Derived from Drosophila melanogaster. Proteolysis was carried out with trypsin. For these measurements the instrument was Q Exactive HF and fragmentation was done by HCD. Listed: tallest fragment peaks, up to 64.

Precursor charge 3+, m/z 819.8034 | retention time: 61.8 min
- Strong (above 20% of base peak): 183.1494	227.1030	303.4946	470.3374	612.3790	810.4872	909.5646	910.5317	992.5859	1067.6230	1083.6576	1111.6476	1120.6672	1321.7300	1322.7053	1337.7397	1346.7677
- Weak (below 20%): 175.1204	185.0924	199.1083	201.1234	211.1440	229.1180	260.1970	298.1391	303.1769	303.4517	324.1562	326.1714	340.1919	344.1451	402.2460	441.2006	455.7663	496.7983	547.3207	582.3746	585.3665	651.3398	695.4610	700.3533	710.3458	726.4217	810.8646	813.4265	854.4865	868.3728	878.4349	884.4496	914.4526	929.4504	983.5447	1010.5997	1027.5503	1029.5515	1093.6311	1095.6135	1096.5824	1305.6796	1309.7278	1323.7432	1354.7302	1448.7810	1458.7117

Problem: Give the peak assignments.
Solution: 260.1970 (y2 +LK), 470.3374 (y4 +PL), 585.3665 (y5 +D), 910.5317 (y8 +PID), 455.7663 (y8²⁺), 1120.6672 (y10 +PL), 1346.7677 (y12 +PE), 582.3746 (b6), 695.4610 (b7 +L), 810.4872 (b8 +D), 909.5646 (b9 +V), 1010.5997 (b10 +T), 1111.6476 (b11 +T), 1337.7397 (b13 +PE), 1029.5515 (y20-NH3²⁺), 992.5859 (b10-H2O), 496.7983 (b10-H2O²⁺), 1093.6311 (b11-H2O), 547.3207 (b11-H2O²⁺), 1083.6576 (a11), 183.1494 (int PL-CO), 199.1083 (int TP), 201.1234 (int VT), 211.1440 (int PL), 227.1030 (int PE), 229.1180 (int LD), 324.1562 (int PEP), 326.1714 (int PID), 344.1451 (int IDD), 441.2006 (int PIDD), 651.3398 (int PLPIDD)

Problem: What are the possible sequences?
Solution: RILAAGLDVTTPEPLPIDDPLLK (confidence 0.99)

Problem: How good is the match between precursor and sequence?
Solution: Compared with the calculated m/z (819.8036), the error amounts to -0.3 ppm.